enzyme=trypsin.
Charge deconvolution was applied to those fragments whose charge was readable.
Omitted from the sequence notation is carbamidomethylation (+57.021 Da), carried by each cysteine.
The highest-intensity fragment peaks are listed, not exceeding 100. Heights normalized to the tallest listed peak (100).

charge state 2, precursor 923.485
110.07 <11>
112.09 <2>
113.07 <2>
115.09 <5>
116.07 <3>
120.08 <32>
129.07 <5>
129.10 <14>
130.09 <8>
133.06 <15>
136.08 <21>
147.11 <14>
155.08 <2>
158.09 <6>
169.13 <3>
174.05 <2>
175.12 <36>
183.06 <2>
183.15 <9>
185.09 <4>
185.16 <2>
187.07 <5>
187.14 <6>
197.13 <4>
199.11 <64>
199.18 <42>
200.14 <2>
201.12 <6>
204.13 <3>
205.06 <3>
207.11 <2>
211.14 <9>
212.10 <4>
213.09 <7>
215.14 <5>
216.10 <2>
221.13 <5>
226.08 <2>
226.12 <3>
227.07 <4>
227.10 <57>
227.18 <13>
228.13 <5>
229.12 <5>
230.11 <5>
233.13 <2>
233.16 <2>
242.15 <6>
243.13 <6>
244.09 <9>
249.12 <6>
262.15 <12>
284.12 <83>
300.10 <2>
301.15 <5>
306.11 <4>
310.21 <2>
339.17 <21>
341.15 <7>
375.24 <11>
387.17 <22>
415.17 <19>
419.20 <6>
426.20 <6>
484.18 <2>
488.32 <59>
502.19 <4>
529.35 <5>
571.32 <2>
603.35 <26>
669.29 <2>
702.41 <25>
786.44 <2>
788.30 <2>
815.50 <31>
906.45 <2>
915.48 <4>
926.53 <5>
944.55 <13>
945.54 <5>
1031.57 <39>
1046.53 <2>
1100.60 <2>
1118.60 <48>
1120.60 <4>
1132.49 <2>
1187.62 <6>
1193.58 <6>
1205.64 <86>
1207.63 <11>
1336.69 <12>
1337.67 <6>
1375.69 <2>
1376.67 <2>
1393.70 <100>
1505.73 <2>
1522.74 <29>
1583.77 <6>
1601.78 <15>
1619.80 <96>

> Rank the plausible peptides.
{"LIPEGMSSSELVDLLSR": "99%"}

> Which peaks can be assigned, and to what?
1393.70 (y(13)), 1619.80 (y(15)), 1205.64 (y(11)), 284.12 (int. PEG), 199.11 (int. PE-CO), 488.32 (y(4)), 227.10 (int. PE), 1118.60 (y(10)), 199.18 (a(2)), 1031.57 (y(9)), 175.12 (y(1)), 815.50 (y(7)), 1522.74 (y(14)), 603.35 (y(5)), 702.41 (y(6)), 415.17 (int. PEGM), 1601.78 (y(15)-H2O), 944.55 (y(8)), 227.18 (b(2)), 262.15 (y(2)), 1336.69 (y(12)), 375.24 (y(3)), 211.14 (int. IP), 183.15 (int. IP-CO), 201.12 (int. LS), 1187.62 (y(11)-H2O), 243.13 (int. EL), 158.09 (y(1)-NH3), 229.12 (int. DL), 215.14 (int. EL-CO), 187.07 (int. EG), 926.53 (y(8)-H2O), 306.11 (int. MSS), 502.19 (int. PEGMS), 1375.69 (y(13)-H2O), 112.09 (imm R-NH3), 1100.60 (y(10)-H2O), 1376.67 (y(13)-NH3)

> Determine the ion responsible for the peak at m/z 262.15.
What appears at m/z 262.15 is y(2), namely the last 2 residues (SR), charge 1+.